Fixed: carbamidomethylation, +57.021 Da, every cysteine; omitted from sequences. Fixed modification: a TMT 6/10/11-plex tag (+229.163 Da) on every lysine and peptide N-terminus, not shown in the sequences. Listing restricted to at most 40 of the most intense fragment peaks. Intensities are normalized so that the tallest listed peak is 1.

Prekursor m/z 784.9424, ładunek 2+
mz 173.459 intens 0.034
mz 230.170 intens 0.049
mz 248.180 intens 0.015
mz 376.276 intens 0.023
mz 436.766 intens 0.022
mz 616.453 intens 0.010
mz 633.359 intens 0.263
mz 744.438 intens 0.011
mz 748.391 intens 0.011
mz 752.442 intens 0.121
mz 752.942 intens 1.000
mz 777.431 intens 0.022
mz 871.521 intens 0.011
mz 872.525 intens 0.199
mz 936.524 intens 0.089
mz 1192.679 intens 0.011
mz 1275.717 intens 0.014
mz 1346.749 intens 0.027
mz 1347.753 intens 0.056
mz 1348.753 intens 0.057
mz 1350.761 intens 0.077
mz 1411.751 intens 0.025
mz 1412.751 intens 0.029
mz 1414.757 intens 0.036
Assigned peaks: {"y1": 376.276, "y3": 633.359, "y4": 748.391, "y6": 1192.679, "b4": 936.524, "b4-CH4SO": 872.525, "p-CH4SO++": 752.942, "tag ion": 230.170}
Candidates, best first:
1. M(ox)KSDPCK (high)
Monoisotopic mass: 1567.8671 Da
Explained intensity: 74%
Backbone bonds with an ion: 4 of 6
Protein: A-kinase anchor protein 4 (AKAP4, Q5JQC9)
Neutral mass: 1567.870 Da

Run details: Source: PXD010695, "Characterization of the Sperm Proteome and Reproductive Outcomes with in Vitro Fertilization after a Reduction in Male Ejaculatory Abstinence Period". This one is from Homo sapiens. Recorded for this sample: material: sperm from semen; clinical group: normal. The sample was digested using trypsin. Precursors were fragmented using HCD; instrument: Orbitrap Fusion.